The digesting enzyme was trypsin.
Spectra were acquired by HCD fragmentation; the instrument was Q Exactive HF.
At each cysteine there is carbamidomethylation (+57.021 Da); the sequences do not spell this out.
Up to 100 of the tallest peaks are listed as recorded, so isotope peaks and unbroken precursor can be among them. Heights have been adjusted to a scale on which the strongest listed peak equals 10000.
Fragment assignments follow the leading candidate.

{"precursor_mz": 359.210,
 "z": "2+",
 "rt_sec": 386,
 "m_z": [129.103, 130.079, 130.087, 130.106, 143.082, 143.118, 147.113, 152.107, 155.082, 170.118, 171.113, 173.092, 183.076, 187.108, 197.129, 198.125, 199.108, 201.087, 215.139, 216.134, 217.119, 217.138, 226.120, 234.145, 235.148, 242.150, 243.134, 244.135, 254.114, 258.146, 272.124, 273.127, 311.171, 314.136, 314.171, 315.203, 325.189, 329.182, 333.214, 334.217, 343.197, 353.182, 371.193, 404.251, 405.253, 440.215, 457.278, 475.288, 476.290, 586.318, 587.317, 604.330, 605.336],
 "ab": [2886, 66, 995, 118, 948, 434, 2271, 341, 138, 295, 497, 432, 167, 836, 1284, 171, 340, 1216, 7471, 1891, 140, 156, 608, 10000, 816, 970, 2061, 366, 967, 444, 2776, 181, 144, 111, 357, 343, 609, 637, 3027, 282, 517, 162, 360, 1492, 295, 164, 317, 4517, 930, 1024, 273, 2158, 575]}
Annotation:
mz,ion
147.113,y1 +K
234.145,y2 +S
333.214,y3 +V
404.251,y4 +A
475.288,y5 +A
604.330,y6 +E
243.134,b2 +LE
314.171,b3 +A
129.103,y1-H2O
130.087,y1-NH3
216.134,y2-H2O
217.119,y2-NH3
315.203,y3-H2O
457.278,y5-H2O
586.318,y6-H2O
215.139,a2
143.082,internal AA
143.118,internal AV-CO
171.113,internal AV
173.092,internal EA-CO
183.076,internal EA-H2O
187.108,internal VS
201.087,internal EA
242.150,internal AAV
254.114,internal EAA-H2O
258.146,internal AVS
272.124,internal EAA
329.182,internal AAVS
371.193,internal EAAV
130.106,y1-H2O 13C
217.138,y2-H2O 13C
235.148,y2 13C
244.135,b2 13C
273.127,internal EAA 13C
334.217,y3 13C
405.253,y4 13C
476.290,y5 13C
587.317,y6-H2O 13C
605.336,y6 13C
Putative IDs: {"LEAAVSK": 0.99}
Chemical formula: C31H56N8O11
Bonds covered: 6 of 6
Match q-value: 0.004
Precursor neutral mass: 716.405 Da
Residues the ladder does not order: none